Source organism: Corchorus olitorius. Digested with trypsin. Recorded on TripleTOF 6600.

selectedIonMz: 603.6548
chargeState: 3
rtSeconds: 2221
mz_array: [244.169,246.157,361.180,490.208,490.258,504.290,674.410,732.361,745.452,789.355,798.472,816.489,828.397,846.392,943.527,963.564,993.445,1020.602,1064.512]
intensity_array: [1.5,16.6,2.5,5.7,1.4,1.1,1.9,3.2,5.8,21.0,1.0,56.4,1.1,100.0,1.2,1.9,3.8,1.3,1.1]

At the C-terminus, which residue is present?
R, that is, arginine.

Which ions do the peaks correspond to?
* 246.157 = y_2 +AR
* 361.180 = y_3 +D
* 490.208 = y_4 +E
* 732.361 = y_6 +EL
* 789.355 = y_7 +G
* 846.392 = y_8 +G
* 993.445 = y_9 +F
* 1064.512 = y_10 +A
* 674.410 = b_6
* 745.452 = b_7 +A
* 816.489 = b_8 +A
* 963.564 = b_9 +F
* 1020.602 = b_10 +G
* 828.397 = y_8-H2O
* 798.472 = b_8-H2O

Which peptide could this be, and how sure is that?
KILVYGAAFGGELEDAR (0.99)

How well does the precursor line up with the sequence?
Theoretical m/z 603.6562; mass error -2.4 ppm.

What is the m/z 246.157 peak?
m/z 246.157 is due to y_2, that is, the last 2 residues (AR), charge 1+.